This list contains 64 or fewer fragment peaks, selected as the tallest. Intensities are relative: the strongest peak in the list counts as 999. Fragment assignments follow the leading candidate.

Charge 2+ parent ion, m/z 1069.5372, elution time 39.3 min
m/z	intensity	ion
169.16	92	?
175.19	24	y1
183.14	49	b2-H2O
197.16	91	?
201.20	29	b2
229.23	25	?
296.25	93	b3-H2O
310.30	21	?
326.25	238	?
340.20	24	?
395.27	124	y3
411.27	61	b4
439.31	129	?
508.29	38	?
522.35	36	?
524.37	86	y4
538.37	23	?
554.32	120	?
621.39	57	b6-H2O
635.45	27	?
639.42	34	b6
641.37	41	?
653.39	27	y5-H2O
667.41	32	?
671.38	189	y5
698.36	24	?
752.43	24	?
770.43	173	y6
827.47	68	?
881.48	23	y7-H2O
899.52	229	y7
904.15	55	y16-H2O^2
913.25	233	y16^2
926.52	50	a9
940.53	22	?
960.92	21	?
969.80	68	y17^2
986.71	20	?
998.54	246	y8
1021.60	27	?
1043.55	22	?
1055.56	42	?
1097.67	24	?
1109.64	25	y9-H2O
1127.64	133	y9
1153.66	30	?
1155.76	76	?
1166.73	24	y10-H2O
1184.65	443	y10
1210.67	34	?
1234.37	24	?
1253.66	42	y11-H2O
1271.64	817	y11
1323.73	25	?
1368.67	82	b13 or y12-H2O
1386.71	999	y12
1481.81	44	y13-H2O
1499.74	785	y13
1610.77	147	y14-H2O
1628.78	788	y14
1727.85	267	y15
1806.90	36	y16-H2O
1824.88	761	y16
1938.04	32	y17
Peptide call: VTLPVELDSGEVEVFEGYR [high, 99%]
Molecular formula: C96H148N22O33
Precursor error: +0.9 ppm
Matched intensity: 84%
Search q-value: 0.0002
Neutral mass: 2137.060 Da
Residues whose order the peaks leave open: V1-T2, G17-Y18

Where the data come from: The sample: run type: fraction series; organism: Candidatus Nanohaloarchaeum antarcticus with Halorubrum lacusprofundi (enrichment co-culture); material: cells (whole cell protein extract); extract: SDS-PAGE gel slice, in-gel trypsin digest; fraction: gel slice 52-95 kDa. The enzyme used for digestion was trypsin. These spectra were measured on Orbitrap Fusion Lumos. Low-resolution MS/MS; allow 0.5 m/z on fragment masses.